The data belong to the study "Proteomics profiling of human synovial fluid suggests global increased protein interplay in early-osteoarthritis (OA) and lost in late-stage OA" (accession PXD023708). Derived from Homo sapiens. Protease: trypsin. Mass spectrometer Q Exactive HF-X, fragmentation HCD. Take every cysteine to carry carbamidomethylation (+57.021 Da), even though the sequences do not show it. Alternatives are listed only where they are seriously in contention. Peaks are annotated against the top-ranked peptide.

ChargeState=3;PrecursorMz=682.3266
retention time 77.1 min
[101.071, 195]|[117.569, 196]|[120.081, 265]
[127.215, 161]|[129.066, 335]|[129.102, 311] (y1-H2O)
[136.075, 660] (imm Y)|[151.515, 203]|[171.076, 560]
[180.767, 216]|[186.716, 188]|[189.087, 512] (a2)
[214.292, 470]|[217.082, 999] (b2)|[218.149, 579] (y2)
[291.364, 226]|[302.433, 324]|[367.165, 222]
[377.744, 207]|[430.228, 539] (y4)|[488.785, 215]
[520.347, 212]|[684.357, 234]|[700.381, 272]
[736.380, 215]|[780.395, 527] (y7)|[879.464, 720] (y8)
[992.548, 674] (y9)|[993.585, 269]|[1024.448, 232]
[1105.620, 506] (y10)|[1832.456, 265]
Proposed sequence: TDEDNAMYLLVVNHPDAK
Chance of being right: 90%
Runners-up: none in contention
Chemical formula: C88H137N23O31S; Monoisotopic mass: 2043.9572 Da; Mass error: +0.4 ppm; Matched intensity: 51%; Bonds covered: 7 of 17; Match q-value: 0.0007; Source protein: Serum paraoxonase/arylesterase 1 (PON1, P27169); Position in protein: 121-138; Measured neutral mass: 2043.958 Da; Specificity: one end was not made by the enzyme